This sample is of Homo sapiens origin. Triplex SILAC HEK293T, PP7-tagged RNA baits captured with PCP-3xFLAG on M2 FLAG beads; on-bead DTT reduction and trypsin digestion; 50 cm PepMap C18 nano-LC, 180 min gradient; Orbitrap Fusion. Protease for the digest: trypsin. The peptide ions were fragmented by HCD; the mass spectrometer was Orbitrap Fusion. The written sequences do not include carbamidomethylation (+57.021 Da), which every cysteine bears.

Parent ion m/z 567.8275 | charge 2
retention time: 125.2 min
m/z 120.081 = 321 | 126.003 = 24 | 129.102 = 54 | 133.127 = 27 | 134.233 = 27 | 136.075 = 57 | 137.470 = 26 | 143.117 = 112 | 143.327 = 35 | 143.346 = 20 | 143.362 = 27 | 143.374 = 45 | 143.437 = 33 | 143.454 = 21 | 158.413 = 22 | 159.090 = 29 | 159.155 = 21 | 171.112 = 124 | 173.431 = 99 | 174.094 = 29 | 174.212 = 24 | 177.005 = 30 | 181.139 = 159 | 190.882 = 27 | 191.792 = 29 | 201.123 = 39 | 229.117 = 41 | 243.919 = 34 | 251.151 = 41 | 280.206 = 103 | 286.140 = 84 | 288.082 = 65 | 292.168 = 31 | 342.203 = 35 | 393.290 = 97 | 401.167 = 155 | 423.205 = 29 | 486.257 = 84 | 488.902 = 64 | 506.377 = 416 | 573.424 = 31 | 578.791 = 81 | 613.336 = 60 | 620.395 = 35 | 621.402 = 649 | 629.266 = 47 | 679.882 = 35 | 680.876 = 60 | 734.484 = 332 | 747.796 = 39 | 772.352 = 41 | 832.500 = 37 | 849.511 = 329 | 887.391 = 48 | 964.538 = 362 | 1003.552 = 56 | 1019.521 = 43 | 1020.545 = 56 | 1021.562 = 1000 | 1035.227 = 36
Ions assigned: y1 +R[Label:13C(6)] at 181.139, y2 +V at 280.206, y3 +I at 393.290, y4 +L at 506.377, y5 +D at 621.402, y6 +I at 734.484, y7 +D at 849.511, y8 +D at 964.538, y9 +G at 1021.562, b2 +LG at 171.112, b3 +D at 286.140, b4 +D at 401.167, y9-H2O at 1003.552, a2 at 143.117, int(DI-CO) at 201.123, int(DI) at 229.117, int(GDD) at 288.082, int(IDL) at 342.203
Hits: {"LGDDIDLIVR[Label:13C(6)]": "secure, 99%"}
Mods: a heavy SILAC label on R10 | Calculated monoisotopic mass: 1133.6388 Da | Precursor error: +1.5 ppm | Intensity explained: 68% | Source protein: Eukaryotic translation initiation factor 3 subunit D (EIF3D, O15371) | Protein's organism: Homo sapiens | Measured neutral mass: 1133.640 Da | Order taken from the database: none